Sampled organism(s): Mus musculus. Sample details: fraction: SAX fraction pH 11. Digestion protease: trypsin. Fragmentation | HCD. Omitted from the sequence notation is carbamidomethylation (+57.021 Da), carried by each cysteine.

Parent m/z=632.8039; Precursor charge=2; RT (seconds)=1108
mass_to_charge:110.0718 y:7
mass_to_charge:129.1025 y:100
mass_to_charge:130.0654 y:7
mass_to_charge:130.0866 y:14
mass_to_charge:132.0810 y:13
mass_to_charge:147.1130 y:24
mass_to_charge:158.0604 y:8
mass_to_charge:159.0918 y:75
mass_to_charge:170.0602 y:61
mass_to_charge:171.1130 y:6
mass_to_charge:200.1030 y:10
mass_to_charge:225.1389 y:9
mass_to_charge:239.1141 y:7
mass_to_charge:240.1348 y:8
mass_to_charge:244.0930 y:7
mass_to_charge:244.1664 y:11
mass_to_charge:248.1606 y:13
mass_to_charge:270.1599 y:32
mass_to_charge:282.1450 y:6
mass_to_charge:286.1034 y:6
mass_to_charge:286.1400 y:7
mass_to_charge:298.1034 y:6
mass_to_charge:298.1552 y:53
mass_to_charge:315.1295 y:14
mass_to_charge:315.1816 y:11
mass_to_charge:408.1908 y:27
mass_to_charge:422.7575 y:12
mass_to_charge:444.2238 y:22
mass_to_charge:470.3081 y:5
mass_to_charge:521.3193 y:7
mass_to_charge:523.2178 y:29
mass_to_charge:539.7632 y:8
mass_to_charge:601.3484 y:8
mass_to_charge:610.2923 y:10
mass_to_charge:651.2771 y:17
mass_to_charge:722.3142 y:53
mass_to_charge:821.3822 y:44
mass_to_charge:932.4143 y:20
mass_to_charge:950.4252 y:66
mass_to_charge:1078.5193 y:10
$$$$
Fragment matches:
  147.1130 y1 +K
  248.1606 y2 +T
  408.1908 y3 +C
  523.2178 y4 +D
  651.2771 y5 +Q
  722.3142 y6 +A
  821.3822 y7 +V
  950.4252 y8 +E
  1078.5193 y9 +K
  539.7632 y9^2
  315.1816 b2 +WK
  444.2238 b3 +E
  129.1025 y1-H2O
  130.0866 y1-NH3
  932.4143 y8-H2O
  298.1552 b2-NH3
  171.1130 internal-VA
  200.1030 internal-AQ
  244.0930 internal-QD
  315.1295 internal-AQD
  159.0918 W immonium
Peptide candidates:
1. WKEVAQDCTK 99%
Modifications: only the fixed ones
Molecular formula: C54H85N15O18S
Theoretical neutral mass: 1263.5918 Da
Precursor mass error: +1.2 ppm
Share of listed intensity explained: 73%
Bonds covered: 9 of 9
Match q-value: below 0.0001
Order taken from the database: none